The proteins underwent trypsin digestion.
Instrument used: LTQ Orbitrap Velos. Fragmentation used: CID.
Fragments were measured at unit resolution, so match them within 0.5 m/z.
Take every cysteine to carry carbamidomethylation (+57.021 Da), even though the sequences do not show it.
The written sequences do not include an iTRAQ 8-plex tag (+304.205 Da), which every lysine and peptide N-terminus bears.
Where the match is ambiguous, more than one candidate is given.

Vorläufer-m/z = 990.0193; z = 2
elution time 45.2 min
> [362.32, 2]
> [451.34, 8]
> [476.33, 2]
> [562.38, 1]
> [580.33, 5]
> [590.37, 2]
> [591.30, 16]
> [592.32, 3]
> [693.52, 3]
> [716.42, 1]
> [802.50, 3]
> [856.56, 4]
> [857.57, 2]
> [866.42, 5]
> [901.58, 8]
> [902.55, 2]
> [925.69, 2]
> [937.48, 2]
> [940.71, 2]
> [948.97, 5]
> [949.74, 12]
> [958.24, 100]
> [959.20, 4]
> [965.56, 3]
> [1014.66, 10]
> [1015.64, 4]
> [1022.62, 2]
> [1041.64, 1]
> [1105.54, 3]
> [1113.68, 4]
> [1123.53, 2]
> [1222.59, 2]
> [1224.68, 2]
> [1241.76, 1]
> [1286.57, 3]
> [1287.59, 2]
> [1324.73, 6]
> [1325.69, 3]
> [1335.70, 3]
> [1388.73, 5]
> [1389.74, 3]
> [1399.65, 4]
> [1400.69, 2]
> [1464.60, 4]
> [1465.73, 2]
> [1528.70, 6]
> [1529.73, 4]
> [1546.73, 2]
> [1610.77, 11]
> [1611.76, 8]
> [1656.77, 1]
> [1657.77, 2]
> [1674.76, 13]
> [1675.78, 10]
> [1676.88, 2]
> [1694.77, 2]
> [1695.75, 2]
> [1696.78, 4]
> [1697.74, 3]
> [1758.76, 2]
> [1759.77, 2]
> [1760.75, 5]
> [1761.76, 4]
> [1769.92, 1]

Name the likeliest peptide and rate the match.
GNDM(+15.99)QVGTYIEK
Confidence: very strong, 99%

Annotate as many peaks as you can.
[(451.34, "y1"), (580.33, "y2"), (693.52, "y3"), (856.56, "y4"), (1014.66, "y6"), (1113.68, "y7"), (1388.73, "y9"), (476.33, "b2"), (591.30, "b3"), (866.42, "b5"), (965.56, "b6"), (1123.53, "b8"), (1286.57, "b9"), (1399.65, "b10"), (1528.70, "b11"), (1105.54, "b8-H2O"), (592.32, "b3+i"), (857.57, "y4+i"), (1015.64, "y6+i"), (1287.59, "b9+i"), (1389.74, "y9+i"), (1400.69, "b10+i"), (1529.73, "b11+i")]

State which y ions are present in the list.
y1, y2, y3, y4, y6, y7 and y9.